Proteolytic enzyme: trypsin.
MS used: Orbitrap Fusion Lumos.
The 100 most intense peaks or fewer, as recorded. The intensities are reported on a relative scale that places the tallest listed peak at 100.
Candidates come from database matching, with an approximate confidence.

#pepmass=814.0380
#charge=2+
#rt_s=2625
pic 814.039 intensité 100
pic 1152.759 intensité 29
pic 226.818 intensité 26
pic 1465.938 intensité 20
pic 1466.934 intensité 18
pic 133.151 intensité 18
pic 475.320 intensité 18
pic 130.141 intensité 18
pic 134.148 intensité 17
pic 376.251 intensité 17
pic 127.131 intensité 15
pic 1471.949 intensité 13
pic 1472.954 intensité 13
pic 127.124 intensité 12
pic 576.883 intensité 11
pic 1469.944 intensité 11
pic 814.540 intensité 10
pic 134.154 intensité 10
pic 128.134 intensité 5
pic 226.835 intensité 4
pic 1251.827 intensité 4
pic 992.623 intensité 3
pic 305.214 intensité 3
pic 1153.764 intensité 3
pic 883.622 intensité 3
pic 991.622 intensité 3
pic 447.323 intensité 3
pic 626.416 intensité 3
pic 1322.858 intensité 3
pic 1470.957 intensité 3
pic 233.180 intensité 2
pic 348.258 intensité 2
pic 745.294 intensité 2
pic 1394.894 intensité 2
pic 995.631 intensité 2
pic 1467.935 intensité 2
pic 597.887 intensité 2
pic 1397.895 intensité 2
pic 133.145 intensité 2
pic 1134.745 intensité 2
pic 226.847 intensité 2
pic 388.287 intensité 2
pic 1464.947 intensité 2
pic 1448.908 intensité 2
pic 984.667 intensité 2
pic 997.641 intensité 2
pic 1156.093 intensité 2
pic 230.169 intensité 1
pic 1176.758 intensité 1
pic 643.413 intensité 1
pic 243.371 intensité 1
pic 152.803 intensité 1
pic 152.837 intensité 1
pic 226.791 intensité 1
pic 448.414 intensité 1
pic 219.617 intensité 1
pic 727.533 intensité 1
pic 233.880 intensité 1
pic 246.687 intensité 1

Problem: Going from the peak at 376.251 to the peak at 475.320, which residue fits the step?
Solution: The peaks are 99.069 apart, matching valine (V) with residue mass 99.068.

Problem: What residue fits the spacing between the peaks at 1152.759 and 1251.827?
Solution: A gap of 99.068 fits valine (V), residue mass 99.068.

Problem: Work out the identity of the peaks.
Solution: [(883.622, "y2 +K(+304.21)K(+304.21)"), (984.667, "y3 +T"), (1152.759, "y5 +PA"), (576.883, "y5^2"), (1251.827, "y6 +V"), (626.416, "y6^2"), (376.251, "b1 +(+304.21)-A"), (475.320, "b2 +V"), (643.413, "b4 +PA"), (1176.758, "b6 +TK(+304.21)"), (1134.745, "y5-H2O"), (348.258, "a1"), (447.323, "a2"), (814.039, "precursor^2"), (305.214, "cleaved tag"), (127.124, "reporter"), (127.131, "reporter"), (128.134, "reporter"), (130.141, "reporter"), (133.145, "reporter"), (133.151, "reporter"), (134.148, "reporter"), (134.154, "reporter"), (814.540, "precursor^2 13C"), (1153.764, "y5 13C")]

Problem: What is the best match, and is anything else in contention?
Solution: (+304.21)-AVPATK(+304.21)K(+304.21)
Certainty: 90%

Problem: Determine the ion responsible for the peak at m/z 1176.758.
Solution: m/z 1176.758: b6, the first 6 residues (AVPATK), charge 1+.

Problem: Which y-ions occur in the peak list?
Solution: y2, y3, y5 and y6.